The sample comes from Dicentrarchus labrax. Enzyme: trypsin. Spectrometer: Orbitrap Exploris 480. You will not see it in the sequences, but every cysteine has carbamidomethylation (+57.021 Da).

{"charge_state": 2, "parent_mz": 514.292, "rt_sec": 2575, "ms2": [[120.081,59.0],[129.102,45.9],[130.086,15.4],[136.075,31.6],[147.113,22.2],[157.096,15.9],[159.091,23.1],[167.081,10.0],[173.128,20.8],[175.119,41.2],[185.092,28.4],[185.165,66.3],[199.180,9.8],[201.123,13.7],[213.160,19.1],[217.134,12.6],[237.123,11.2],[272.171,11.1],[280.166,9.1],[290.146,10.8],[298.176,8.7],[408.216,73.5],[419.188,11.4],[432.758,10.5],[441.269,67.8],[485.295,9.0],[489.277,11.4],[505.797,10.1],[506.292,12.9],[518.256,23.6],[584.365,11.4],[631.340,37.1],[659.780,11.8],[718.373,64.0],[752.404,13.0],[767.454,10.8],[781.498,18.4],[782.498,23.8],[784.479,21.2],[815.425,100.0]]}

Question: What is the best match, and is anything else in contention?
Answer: IVPSLVEDR (confidence 99%)

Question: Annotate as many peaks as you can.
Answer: 157.096 (internal PS-28), 167.081 (internal PS-18), 173.128 (internal SL-28), 175.119 (y1), 185.092 (internal PS), 185.165 (a2), 201.123 (internal SL), 213.160 (b2), 280.166 (internal PSL-18), 290.146 (y2), 298.176 (internal PSL), 408.216 (y7(2+)), 419.188 (y3), 518.256 (y4), 631.340 (y5), 718.373 (y6), 815.425 (y7)